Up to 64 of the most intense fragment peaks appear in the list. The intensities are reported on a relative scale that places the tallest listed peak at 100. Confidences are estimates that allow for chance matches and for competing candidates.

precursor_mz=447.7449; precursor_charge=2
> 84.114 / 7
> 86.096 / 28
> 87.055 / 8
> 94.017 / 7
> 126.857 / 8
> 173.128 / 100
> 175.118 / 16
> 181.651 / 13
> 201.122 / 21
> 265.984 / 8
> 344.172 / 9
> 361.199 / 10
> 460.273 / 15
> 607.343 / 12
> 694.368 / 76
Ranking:
* SISFVWR (confidence 0.90)
* SLSFVWR (confidence 0.05)
The sequence fits with Ile and with Leu.
Formula: C43H63N11O10; Error: -0.8 ppm; Bond coverage: 5 of 6; Stretches of unproven order: S1-I2
Assignments for the first candidate: 86.10 = immonium L/I, 173.13 = a2, 175.12 = y1, 201.12 = b2, 344.17 = y2-NH3, 361.20 = y2, 460.27 = y3, 607.34 = y4, 694.37 = y5

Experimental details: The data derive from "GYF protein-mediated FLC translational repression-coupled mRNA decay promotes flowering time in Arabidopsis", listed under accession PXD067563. The material is from Arabidopsis thaliana. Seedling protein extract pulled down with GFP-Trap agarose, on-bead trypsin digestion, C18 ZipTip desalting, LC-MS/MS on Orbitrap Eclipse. Sample details: material: seedlings; time: 1 week old; genotype: wild type; treatment: GFP-Trap pull-down; extract: GFP-Trap immunoprecipitate, on-bead digest. Digestion was done with trypsin. Spectra were acquired by HCD fragmentation; the instrument was Orbitrap Eclipse.